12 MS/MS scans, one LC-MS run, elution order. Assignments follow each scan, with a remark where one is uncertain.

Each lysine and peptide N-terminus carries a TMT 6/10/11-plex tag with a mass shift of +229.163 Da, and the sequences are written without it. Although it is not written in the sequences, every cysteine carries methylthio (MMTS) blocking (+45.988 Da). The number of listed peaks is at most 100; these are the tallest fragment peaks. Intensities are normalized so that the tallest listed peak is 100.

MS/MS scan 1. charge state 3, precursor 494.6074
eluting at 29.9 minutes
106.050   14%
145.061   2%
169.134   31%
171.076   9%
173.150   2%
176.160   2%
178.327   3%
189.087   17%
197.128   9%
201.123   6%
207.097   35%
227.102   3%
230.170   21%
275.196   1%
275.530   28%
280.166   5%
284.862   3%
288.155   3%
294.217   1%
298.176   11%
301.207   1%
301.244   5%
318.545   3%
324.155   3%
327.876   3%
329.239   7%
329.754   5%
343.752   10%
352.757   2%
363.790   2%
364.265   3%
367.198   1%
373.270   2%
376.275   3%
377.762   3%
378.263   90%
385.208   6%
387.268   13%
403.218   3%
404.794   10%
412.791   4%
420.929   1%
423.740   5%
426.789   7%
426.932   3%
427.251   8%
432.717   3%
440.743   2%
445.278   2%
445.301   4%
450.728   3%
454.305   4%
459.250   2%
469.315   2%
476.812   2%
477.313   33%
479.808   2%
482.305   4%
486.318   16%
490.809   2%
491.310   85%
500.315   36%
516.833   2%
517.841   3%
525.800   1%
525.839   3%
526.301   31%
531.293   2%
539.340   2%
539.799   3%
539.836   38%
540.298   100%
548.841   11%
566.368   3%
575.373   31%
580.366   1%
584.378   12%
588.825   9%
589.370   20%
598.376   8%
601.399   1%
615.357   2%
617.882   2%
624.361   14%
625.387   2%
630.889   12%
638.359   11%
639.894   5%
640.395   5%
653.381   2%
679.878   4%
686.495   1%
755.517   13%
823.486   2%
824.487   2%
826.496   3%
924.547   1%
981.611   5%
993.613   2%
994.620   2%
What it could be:
  VKS[Phospho]PEPVTS (99%)
Assigned peaks: 106.050 -> y1, 169.134 -> internal PV-CO, 189.087 -> y2-H2O, 197.128 -> internal PV, 201.123 -> internal VT, 207.097 -> y2, 227.102 -> internal PE, 230.170 -> intact tag, 280.166 -> internal PVT-H2O, 288.155 -> y3-H2O, 298.176 -> internal PVT, 301.244 -> a1, 324.155 -> internal PEP, 329.239 -> b1, 343.752 -> b2^2, 378.263 -> b3-H3PO4^2, 385.208 -> y4-H2O, 403.218 -> y4, 426.789 -> b4-H3PO4^2, 427.251 -> b3^2, 491.310 -> b5-H3PO4^2, 531.293 -> b5-H2O^2, 539.836 -> b6-H3PO4^2, 540.298 -> b5^2, 588.825 -> b6^2, 589.370 -> b7-H3PO4^2, 638.359 -> b7^2, 639.894 -> b8-H3PO4^2, 640.395 -> b8-H3PO4^2 13C, 679.878 -> b8-H2O^2, 686.495 -> b2, 755.517 -> b3-H3PO4, 981.611 -> b5-H3PO4

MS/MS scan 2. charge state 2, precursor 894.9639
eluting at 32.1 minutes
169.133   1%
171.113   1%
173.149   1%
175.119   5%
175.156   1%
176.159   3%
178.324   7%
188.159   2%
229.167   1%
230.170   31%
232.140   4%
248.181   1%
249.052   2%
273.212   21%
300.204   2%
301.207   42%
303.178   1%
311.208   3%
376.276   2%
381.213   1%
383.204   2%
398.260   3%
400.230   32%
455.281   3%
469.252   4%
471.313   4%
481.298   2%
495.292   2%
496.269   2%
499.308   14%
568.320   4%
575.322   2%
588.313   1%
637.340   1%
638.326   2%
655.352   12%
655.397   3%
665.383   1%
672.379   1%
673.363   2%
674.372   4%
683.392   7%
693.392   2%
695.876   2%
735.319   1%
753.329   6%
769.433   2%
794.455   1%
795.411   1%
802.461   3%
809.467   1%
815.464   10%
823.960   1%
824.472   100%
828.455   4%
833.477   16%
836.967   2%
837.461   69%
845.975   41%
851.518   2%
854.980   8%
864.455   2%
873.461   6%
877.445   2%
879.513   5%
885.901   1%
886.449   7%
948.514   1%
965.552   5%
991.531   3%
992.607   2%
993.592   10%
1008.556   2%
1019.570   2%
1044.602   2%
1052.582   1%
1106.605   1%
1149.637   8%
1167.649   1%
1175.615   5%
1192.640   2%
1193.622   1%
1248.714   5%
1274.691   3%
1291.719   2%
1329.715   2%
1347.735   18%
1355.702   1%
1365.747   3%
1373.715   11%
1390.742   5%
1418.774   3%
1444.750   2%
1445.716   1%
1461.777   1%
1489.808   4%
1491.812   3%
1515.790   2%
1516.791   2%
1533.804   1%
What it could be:
  APTPSPVRSVS[Phospho]PAGR as its M+1 isotope (95%)
Assigned peaks: 175.119 -> y1, 230.170 -> intact tag, 232.140 -> y2, 273.212 -> a1, 301.207 -> b1, 303.178 -> y3, 381.213 -> internal PSPV, 383.204 -> y4-NH3, 398.260 -> b2, 400.230 -> y4, 469.252 -> y5-H3PO4, 471.313 -> a3, 481.298 -> b3-H2O, 499.308 -> b3, 568.320 -> y6-H3PO4, 655.352 -> y7-H3PO4, 655.397 -> a5, 665.383 -> b5-H2O, 683.392 -> b5, 735.319 -> y7-H2O, 753.329 -> y7, 851.518 -> a7, 879.513 -> b7

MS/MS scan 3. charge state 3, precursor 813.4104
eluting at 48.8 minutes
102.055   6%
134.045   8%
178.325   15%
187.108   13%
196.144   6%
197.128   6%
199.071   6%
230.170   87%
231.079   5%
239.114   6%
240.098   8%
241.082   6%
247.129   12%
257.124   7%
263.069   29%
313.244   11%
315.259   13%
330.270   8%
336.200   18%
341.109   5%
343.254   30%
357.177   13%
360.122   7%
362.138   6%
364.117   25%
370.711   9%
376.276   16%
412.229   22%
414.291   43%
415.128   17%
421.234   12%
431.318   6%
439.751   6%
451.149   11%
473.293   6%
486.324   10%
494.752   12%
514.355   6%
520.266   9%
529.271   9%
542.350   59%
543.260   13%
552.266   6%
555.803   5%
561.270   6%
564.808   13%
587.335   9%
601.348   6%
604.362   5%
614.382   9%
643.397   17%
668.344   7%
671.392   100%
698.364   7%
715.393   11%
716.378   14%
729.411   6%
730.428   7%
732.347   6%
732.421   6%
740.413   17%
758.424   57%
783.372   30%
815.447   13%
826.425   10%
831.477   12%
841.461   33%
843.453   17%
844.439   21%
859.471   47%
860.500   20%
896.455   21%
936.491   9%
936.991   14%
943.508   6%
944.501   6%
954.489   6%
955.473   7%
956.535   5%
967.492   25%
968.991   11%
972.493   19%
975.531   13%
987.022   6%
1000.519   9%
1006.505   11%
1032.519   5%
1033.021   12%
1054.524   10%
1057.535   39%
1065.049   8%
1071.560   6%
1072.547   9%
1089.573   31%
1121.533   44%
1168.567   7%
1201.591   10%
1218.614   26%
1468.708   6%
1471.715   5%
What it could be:
  LAQESTM[Oxidation]DVENDKQQLD (99%)
Assigned peaks: 102.055 -> imm E, 134.045 -> y1, 230.170 -> intact tag, 247.129 -> y2, 257.124 -> internal QQ, 263.069 -> internal M[Oxidation]D, 315.259 -> a1, 343.254 -> b1, 357.177 -> y3-H2O, 362.138 -> internal M[Oxidation]DV, 364.117 -> internal TM[Oxidation]D, 414.291 -> b2, 451.149 -> internal STM[Oxidation]D, 473.293 -> internal DK, 486.324 -> internal KQ, 514.355 -> a3, 542.350 -> b3, 587.335 -> internal NDK, 601.348 -> internal DKQ, 614.382 -> internal KQQ, 643.397 -> a4, 671.392 -> b4, 715.393 -> internal NDKQ, 716.378 -> internal ENDK, 729.411 -> internal DKQQ, 730.428 -> a5, 740.413 -> b5-H2O, 758.424 -> b5, 831.477 -> a6, 841.461 -> b6-H2O, 859.471 -> b6, 860.500 -> y5, 975.531 -> y6, 1006.505 -> b7, 1032.519 -> b14^2, 1033.021 -> b14^2 13C, 1057.535 -> b8-CH4SO, 1071.560 -> y7-H2O, 1072.547 -> y7-NH3, 1089.573 -> y7, 1121.533 -> b8, 1201.591 -> y8-NH3, 1218.614 -> y8

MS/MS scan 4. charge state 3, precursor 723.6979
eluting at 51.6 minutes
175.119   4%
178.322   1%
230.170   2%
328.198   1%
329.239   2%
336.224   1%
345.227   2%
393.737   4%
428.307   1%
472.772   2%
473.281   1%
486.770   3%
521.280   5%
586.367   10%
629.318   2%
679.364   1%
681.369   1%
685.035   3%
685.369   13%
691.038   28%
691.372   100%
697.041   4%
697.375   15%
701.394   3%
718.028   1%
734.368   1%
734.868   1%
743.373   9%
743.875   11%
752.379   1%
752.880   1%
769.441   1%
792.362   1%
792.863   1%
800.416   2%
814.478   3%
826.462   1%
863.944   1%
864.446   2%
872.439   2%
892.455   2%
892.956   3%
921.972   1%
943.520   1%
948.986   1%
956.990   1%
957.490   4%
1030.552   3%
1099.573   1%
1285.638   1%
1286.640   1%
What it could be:
  VVSRN[Deamidated]GES[Phospho]SELDLQGIR (90%)
Assigned peaks: 175.119 -> y1, 230.170 -> intact tag, 328.198 -> y3-NH3, 329.239 -> b1, 336.224 -> b4^2, 345.227 -> y3, 393.737 -> b5^2, 428.307 -> b2, 473.281 -> y4, 486.770 -> b7^2, 521.280 -> b8-H3PO4^2, 586.367 -> y5, 629.318 -> b10-H3PO4^2, 691.038 -> prec-H3PO4^3, 701.394 -> y6, 718.028 -> prec-NH3^3, 743.373 -> b12-H3PO4^2, 743.875 -> b12-H3PO4^2 13C, 769.441 -> b5-NH3, 792.362 -> b12^2, 792.863 -> b12^2 13C, 814.478 -> y7, 826.462 -> b6-NH3, 863.944 -> b14-H3PO4^2, 864.446 -> b14-H3PO4^2 13C, 892.455 -> b15-H3PO4^2, 892.956 -> b15-H3PO4^2 13C, 943.520 -> y8, 1030.552 -> y9, 1099.573 -> y10-H3PO4, 1285.638 -> y12-H3PO4, 1286.640 -> y12-H3PO4 13C

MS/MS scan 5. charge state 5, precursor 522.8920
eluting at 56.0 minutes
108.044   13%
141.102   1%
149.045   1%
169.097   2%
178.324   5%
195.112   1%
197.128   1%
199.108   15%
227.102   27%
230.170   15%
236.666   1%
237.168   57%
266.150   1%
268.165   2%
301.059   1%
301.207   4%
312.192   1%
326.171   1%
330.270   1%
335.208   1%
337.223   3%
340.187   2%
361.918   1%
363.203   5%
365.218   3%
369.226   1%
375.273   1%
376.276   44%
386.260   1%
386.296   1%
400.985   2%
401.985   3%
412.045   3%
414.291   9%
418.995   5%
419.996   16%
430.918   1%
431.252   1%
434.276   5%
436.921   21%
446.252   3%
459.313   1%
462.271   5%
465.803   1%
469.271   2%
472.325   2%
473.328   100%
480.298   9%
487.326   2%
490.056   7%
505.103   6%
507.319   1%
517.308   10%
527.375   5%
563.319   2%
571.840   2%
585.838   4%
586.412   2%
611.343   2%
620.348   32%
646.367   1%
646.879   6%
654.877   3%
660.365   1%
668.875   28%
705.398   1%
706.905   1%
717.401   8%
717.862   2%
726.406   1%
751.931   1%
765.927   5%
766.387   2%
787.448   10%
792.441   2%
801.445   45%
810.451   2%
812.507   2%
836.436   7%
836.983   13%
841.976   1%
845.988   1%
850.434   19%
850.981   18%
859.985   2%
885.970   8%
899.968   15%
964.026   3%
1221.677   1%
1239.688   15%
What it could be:
  AIITQREES[Phospho]PPPAVPEIPK (98%)
Assigned peaks: 141.102 -> internal PA-CO, 169.097 -> internal PA, 195.112 -> internal PP, 197.128 -> internal VP, 199.108 -> internal PE-CO, 227.102 -> internal PE, 230.170 -> intact tag, 237.168 -> y2^2, 266.150 -> internal PPA, 268.165 -> internal PAV, 301.207 -> b1, 326.171 -> internal VPE, 340.187 -> internal PEI, 363.203 -> internal PPPA, 365.218 -> internal PPAV, 376.276 -> y1, 386.296 -> a2, 414.291 -> b2, 462.271 -> internal PPPAV, 473.328 -> y2, 527.375 -> b3, 585.838 -> b8^2, 586.412 -> y3, 620.348 -> b9-H3PO4^2, 668.875 -> b10-H3PO4^2, 717.401 -> b11-H3PO4^2, 717.862 -> b10^2, 765.927 -> b12-H3PO4^2, 766.387 -> b11^2, 801.445 -> b13-H3PO4^2, 812.507 -> y5, 850.434 -> b13^2, 850.981 -> b14-H3PO4^2, 899.968 -> b14^2, 964.026 -> b16-H3PO4^2, 1239.688 -> b9-H3PO4

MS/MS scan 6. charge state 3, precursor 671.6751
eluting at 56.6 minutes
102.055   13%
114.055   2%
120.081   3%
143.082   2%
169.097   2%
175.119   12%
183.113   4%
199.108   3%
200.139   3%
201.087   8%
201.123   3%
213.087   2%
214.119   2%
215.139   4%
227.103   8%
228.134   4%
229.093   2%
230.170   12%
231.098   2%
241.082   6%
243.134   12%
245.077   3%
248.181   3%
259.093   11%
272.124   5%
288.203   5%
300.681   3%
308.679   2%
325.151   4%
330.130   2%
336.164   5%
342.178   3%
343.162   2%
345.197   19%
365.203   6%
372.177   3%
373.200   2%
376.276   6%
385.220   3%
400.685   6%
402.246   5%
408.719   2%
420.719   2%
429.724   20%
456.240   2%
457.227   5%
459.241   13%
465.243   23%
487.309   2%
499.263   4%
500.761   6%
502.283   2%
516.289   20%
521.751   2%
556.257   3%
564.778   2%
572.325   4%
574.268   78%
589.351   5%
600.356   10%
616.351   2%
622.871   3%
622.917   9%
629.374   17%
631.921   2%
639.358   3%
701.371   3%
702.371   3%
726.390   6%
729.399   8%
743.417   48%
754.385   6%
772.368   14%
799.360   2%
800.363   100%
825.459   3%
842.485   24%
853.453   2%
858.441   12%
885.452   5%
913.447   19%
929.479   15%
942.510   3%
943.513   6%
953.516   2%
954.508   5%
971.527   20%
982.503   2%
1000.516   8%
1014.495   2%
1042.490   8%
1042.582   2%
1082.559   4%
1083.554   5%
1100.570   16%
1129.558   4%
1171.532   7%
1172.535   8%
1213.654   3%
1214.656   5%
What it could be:
  N[Deamidated]NDPELEEVNLNNIR (95%)
Assigned peaks: 102.055 -> imm E, 175.119 -> y1, 199.108 -> internal PE-CO, 200.139 -> internal NL-CO, 213.087 -> internal DP, 214.119 -> internal VN, 215.139 -> internal EL-CO, 227.103 -> internal PE, 228.134 -> internal NL, 229.093 -> internal NN, 230.170 -> intact tag, 231.098 -> internal EE-CO, 241.082 -> internal EE-H2O, 243.134 -> internal EL, 259.093 -> internal EE, 288.203 -> y2, 325.151 -> internal EVN-H2O, 342.178 -> internal NLN, 343.162 -> internal EVN, 345.197 -> b1, 372.177 -> internal ELE, 385.220 -> y3-NH3, 402.246 -> y3, 459.241 -> b2, 499.263 -> y4-NH3, 516.289 -> y4, 556.257 -> b3-H2O, 574.268 -> b3, 629.374 -> y5, 726.390 -> y6-NH3, 743.417 -> y6, 772.368 -> a5, 800.363 -> b5, 825.459 -> y7-NH3, 842.485 -> y7, 885.452 -> a6, 913.447 -> b6, 953.516 -> y8-H2O, 954.508 -> y8-NH3, 971.527 -> y8, 1014.495 -> a7, 1042.490 -> b7, 1082.559 -> y9-H2O, 1100.570 -> y9, 1171.532 -> b8, 1172.535 -> b8 13C, 1213.654 -> y10, 1214.656 -> y10 13C

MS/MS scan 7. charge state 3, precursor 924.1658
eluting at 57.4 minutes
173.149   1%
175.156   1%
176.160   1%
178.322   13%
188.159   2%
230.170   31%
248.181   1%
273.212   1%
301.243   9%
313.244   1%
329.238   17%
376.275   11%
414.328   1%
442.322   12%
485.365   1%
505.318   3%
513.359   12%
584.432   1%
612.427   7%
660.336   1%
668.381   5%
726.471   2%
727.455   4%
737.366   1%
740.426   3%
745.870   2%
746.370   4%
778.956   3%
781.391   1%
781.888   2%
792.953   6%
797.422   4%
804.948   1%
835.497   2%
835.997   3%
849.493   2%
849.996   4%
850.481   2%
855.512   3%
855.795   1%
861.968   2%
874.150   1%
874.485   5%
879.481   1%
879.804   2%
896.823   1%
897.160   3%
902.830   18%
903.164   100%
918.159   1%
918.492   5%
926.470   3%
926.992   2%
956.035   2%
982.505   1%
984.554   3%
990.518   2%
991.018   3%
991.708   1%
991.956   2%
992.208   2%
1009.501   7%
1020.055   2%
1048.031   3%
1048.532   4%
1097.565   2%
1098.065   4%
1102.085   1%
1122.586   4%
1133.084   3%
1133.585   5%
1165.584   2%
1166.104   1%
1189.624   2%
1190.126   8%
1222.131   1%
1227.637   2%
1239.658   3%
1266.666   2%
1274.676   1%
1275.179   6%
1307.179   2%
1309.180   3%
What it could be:
  VLAVN[Deamidated]QENEKLM[Oxidation]EEYEK (65%)
  VLAVNQ[Deamidated]ENEKLM[Oxidation]EEYEK (35%)
The fragments leave the site open.
Assigned peaks under the best match: 230.170 -> intact tag, 301.243 -> a1, 329.238 -> b1, 376.275 -> y1, 414.328 -> a2, 442.322 -> b2, 485.365 -> a3, 505.318 -> y2, 513.359 -> b3, 584.432 -> a4, 612.427 -> b4, 668.381 -> y3, 727.455 -> b5, 792.953 -> b10^2, 797.422 -> y4, 849.493 -> b11^2, 849.996 -> b11^2 13C, 855.512 -> b6, 902.830 -> prec-CH4SO^3, 918.159 -> prec-H2O^3, 918.492 -> prec-NH3^3, 926.470 -> y5, 984.554 -> b7, 1009.501 -> y6-CH4SO, 1122.586 -> y7-CH4SO, 1133.585 -> b15^2, 1227.637 -> b9

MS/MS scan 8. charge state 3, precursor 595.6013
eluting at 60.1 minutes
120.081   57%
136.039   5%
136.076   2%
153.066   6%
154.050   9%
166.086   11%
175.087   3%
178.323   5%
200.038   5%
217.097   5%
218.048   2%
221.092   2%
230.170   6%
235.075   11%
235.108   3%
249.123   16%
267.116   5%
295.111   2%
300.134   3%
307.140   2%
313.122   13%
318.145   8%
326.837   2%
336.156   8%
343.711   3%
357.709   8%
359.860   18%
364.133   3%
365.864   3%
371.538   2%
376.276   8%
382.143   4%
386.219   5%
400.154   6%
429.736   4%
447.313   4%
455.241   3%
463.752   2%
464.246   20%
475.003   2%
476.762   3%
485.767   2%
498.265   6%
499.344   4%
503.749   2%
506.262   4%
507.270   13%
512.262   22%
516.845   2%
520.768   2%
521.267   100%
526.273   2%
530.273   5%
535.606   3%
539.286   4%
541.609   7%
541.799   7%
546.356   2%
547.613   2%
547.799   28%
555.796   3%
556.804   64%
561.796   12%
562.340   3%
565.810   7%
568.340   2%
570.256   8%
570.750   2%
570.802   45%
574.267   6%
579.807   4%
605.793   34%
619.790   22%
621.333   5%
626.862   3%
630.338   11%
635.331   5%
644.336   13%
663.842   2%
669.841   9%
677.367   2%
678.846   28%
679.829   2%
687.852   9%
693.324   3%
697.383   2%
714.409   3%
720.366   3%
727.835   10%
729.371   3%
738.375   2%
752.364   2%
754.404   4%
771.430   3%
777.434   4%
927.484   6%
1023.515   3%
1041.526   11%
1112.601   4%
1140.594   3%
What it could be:
  RAGAEGSS[Phospho]NVFSM[Oxidation]F (80%)
  RAGAEGS[Phospho]SNVFSM[Oxidation]F (20%)
The fragments leave the site open.
Assigned peaks under the best match: 120.081 -> imm F, 166.086 -> y1, 217.097 -> internal FS-H2O, 230.170 -> intact tag, 235.075 -> internal SM[Oxidation], 235.108 -> internal FS, 249.123 -> y2-CH4SO, 295.111 -> y2-H2O, 313.122 -> y2, 336.156 -> y3-CH4SO, 357.709 -> b5^2, 382.143 -> y3-H2O, 386.219 -> b6^2, 400.154 -> y3, 429.736 -> b7^2, 464.246 -> b8-H3PO4^2, 521.267 -> b9-H3PO4^2, 568.340 -> b4-NH3, 570.256 -> b9^2, 570.802 -> b10-H3PO4^2, 574.267 -> prec-CH4SO^3, 619.790 -> b10^2, 644.336 -> b11-H3PO4^2, 687.852 -> b12-H3PO4^2, 693.324 -> b11^2, 697.383 -> b5-NH3, 714.409 -> b5, 727.835 -> b12-H2O^2, 754.404 -> b6-NH3, 771.430 -> b6, 927.484 -> b8-H3PO4, 1041.526 -> b9-H3PO4, 1140.594 -> b10-H3PO4

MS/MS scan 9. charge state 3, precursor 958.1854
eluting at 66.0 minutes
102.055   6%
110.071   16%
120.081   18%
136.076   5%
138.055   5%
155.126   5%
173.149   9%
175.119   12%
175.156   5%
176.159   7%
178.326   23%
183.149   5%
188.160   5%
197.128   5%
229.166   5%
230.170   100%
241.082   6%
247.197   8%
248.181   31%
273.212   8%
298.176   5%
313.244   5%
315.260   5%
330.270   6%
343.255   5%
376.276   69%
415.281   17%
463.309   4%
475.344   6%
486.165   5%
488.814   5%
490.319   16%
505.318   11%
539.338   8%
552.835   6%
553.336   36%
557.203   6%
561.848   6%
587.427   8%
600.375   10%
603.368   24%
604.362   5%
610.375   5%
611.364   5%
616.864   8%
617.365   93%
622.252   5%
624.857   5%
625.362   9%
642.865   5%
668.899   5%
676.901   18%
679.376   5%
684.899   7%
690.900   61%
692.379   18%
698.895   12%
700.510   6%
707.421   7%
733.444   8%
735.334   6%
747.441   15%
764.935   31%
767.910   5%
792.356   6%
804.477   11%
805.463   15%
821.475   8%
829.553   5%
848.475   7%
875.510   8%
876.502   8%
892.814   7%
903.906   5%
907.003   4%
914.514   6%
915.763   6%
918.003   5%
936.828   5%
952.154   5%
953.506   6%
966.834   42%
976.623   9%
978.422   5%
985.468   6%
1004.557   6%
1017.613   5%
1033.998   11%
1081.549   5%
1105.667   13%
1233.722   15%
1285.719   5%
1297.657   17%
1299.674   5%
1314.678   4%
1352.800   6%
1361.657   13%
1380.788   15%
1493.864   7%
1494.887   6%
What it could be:
  KIEFEQFLPMM[Oxidation]QAISN[Deamidated]NK (40%)
  KIEFEQFLPM[Oxidation]MQAISN[Deamidated]NK (30%)
The fragments leave the site open.
Assigned peaks under the best match: 102.055 -> imm E, 120.081 -> imm F, 230.170 -> intact tag, 376.276 -> y1, 415.281 -> b3^2, 488.814 -> b4^2, 490.319 -> y2, 553.336 -> b5^2, 587.427 -> b1, 617.365 -> b6^2, 690.900 -> b7^2, 692.379 -> y4, 700.510 -> b2, 747.441 -> b8^2, 805.463 -> y5, 829.553 -> b3, 876.502 -> y6, 976.623 -> b4, 1004.557 -> y7, 1105.667 -> b5, 1233.722 -> b6, 1352.800 -> a7, 1380.788 -> b7, 1493.864 -> b8

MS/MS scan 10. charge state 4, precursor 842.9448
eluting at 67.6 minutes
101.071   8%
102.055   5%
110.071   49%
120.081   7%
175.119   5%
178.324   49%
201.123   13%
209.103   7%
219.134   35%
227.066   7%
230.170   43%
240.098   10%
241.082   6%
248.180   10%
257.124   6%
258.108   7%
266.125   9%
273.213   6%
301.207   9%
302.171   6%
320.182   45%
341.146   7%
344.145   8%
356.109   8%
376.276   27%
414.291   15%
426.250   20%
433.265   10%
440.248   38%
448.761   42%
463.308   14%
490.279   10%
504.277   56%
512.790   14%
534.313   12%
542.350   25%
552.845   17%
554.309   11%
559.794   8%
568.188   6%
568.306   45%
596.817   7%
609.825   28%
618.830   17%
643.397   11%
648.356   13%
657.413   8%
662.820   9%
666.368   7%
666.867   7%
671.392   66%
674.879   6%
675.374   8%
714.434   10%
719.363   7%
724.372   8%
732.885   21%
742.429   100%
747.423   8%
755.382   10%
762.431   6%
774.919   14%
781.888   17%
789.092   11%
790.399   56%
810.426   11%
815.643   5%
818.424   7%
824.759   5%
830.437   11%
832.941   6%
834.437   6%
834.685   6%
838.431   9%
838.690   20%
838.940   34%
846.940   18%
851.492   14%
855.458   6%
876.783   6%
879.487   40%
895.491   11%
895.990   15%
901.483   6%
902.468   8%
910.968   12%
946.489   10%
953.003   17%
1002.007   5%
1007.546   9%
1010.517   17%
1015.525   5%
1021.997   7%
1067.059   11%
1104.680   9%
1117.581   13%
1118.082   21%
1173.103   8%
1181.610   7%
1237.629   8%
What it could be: no reliable match

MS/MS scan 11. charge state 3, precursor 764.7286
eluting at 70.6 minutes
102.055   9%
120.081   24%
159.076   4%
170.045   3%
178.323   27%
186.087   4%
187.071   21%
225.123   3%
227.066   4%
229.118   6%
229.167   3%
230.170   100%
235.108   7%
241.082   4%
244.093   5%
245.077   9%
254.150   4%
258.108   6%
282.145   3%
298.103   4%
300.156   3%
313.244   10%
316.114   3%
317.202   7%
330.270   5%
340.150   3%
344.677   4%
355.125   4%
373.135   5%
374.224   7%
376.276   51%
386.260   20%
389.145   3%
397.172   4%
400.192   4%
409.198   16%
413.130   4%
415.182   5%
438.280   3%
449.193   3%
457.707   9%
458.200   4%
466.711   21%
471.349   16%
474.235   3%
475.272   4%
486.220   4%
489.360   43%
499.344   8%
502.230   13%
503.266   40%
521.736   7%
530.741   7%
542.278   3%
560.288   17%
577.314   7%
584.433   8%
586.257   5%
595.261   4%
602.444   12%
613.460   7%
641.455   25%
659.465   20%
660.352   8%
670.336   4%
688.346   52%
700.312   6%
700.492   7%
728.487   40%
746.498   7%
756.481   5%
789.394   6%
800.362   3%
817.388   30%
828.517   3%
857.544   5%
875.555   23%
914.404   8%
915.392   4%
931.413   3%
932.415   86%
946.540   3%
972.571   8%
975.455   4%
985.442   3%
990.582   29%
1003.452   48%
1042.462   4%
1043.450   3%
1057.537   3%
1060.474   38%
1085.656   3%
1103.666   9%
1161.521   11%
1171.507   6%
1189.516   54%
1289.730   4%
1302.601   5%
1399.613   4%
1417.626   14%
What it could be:
  SGEGQEDAGELDFS[Dehydrated]GLLK (90%)
Assigned peaks: 102.055 -> imm E, 120.081 -> imm F, 159.076 -> internal GE-CO, 186.087 -> internal GQ, 187.071 -> internal GE, 227.066 -> internal ED-H2O, 229.118 -> internal LD, 230.170 -> intact tag, 244.093 -> internal GEG, 245.077 -> internal ED, 258.108 -> internal QE, 282.145 -> internal GEL-H2O, 298.103 -> internal EDA-H2O, 300.156 -> internal GEL, 316.114 -> internal EDA, 317.202 -> b1, 355.125 -> internal QED-H2O, 373.135 -> internal QED, 374.224 -> b2, 376.276 -> y1, 389.145 -> internal DFS[Dehydrated]G, 415.182 -> internal GELD, 438.280 -> y6^2, 471.349 -> y2-H2O, 475.272 -> a3, 489.360 -> y2, 503.266 -> b3, 542.278 -> b4-H2O, 560.288 -> b4, 584.433 -> y3-H2O, 602.444 -> y3, 641.455 -> y4-H2O, 659.465 -> y4, 660.352 -> a5, 670.336 -> b5-H2O, 688.346 -> b5, 728.487 -> y5, 789.394 -> a6, 800.362 -> b6-NH3, 817.388 -> b6, 857.544 -> y6-H2O, 875.555 -> y6, 914.404 -> b7-H2O, 915.392 -> b7-NH3, 932.415 -> b7, 972.571 -> y7-H2O, 975.455 -> a8, 985.442 -> b8-H2O, 990.582 -> y7, 1003.452 -> b8, 1042.462 -> b9-H2O, 1043.450 -> b9-NH3, 1060.474 -> b9, 1085.656 -> y8-H2O, 1103.666 -> y8, 1161.521 -> a10, 1171.507 -> b10-H2O, 1189.516 -> b10, 1289.730 -> y10, 1302.601 -> b11, 1399.613 -> b12-H2O, 1417.626 -> b12

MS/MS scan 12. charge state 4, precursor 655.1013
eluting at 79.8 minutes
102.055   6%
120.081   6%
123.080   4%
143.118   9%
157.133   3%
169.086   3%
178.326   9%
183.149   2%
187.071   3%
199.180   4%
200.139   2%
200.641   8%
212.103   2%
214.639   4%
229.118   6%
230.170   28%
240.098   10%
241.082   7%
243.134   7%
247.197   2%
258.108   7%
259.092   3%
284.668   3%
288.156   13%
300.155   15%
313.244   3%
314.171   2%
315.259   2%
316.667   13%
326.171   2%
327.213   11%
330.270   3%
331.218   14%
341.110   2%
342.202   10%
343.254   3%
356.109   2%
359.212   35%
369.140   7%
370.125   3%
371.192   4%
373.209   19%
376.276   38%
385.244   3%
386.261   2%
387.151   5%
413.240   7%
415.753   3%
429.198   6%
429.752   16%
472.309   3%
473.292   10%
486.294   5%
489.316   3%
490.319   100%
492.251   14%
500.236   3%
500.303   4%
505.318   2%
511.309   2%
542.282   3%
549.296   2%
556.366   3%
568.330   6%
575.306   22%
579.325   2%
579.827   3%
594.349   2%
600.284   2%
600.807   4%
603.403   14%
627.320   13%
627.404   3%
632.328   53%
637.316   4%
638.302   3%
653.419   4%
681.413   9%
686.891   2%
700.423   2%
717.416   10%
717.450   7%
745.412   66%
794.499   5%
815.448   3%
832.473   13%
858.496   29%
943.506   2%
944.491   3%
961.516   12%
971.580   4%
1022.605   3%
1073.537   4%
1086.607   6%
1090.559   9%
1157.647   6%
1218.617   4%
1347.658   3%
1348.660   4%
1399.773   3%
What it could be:
  TPM[Oxidation]GIILDALEQQ[Deamidated]EDNINK (85%)
  TPM[Oxidation]GIILDALEQ[Deamidated]QEDNINK (10%)
The fragments leave the site open.
Assigned peaks under the best match: 102.055 -> imm E, 187.071 -> internal DA, 229.118 -> internal LD, 230.170 -> intact tag, 240.098 -> internal EQ-H2O, 241.082 -> internal Q[Deamidated]E-H2O, 243.134 -> internal LE, 258.108 -> internal EQ, 259.092 -> internal Q[Deamidated]E, 300.155 -> internal LDA, 314.171 -> internal ALE, 331.218 -> b1, 342.202 -> internal ILD, 369.140 -> internal EQQ[Deamidated]-H2O, 371.192 -> internal LEQ, 376.276 -> y1, 387.151 -> internal EQQ[Deamidated], 413.240 -> internal ILDA, 429.198 -> internal DALE, 472.309 -> y2-H2O, 473.292 -> y2-NH3, 490.319 -> y2, 500.236 -> internal LEQQ[Deamidated], 511.309 -> b3-CH4SO, 568.330 -> b4-CH4SO, 575.306 -> b3, 600.807 -> y8-H2O^2, 603.403 -> y3, 632.328 -> b4, 681.413 -> b5-CH4SO, 700.423 -> y4-NH3, 717.416 -> a5, 717.450 -> y4, 745.412 -> b5, 794.499 -> b6-CH4SO, 815.448 -> y5-NH3, 832.473 -> y5, 858.496 -> b6, 943.506 -> y6-H2O, 944.491 -> y6-NH3, 961.516 -> y6, 971.580 -> b7, 1022.605 -> b8-CH4SO, 1073.537 -> y7-NH3, 1086.607 -> b8, 1090.559 -> y7, 1157.647 -> b9, 1218.617 -> y8, 1347.658 -> y9, 1348.660 -> y9 13C, 1399.773 -> b11

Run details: Sample species: Mus musculus. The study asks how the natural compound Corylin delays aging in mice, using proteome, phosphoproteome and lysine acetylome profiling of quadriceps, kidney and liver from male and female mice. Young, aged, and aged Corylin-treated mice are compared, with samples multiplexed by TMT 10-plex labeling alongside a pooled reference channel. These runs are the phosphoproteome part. The proteins were cleaved with trypsin. Spectra from Orbitrap Fusion Lumos.